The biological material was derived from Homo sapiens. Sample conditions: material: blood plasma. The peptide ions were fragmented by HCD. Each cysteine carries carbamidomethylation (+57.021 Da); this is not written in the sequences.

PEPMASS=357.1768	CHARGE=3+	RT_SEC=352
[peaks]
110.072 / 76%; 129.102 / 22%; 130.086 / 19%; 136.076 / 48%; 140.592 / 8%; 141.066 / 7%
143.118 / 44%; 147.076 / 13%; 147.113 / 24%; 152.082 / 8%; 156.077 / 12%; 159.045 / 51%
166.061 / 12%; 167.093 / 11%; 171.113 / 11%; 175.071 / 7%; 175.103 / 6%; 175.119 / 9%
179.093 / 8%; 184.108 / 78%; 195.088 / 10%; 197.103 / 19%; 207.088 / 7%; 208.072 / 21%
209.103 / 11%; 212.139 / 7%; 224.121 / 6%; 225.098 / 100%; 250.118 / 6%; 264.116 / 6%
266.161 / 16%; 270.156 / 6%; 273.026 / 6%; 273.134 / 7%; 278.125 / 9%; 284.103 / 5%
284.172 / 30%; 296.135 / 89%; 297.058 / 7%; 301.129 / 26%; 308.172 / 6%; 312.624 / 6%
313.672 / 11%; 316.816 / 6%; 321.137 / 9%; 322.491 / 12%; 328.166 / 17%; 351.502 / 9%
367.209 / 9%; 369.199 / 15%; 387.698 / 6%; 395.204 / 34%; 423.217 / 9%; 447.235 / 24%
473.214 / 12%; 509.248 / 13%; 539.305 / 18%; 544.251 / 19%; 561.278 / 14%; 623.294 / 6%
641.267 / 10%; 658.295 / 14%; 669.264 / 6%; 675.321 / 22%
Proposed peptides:
#1 SHAVNNYHK, near certain, 99%
PTMs: none | Molecular formula: C46H68N16O14 | Mass error: -1.4 ppm | Matched intensity: 65% | Taxon: Homo sapiens | Measured neutral mass: 1068.509 Da | Stretches of unproven order: none
Fragment annotation:
H immonium 110.072
y1-H2O 129.102
y1-NH3 130.086
Y immonium 136.076
internal AV-CO 143.118
y1 147.113
internal AV 171.113
a2 197.103
b2-H2O 207.088
internal HA 209.103
y3 2+ 224.121
b2 225.098
y2-H2O 266.161
internal YH-CO 273.134
b3-H2O 278.125
y2 284.172
b3 296.135
internal YH 301.129
internal HAV 308.172
y8 3+ 328.166
p-NH3 3+ 351.502
a4 367.209
y6 2+ 387.698
b4 395.204
y7 2+ 423.217
y3 447.235
b5 509.248
y4-NH3 544.251
y4 561.278
b6 623.294
y5-NH3 658.295
y5 675.321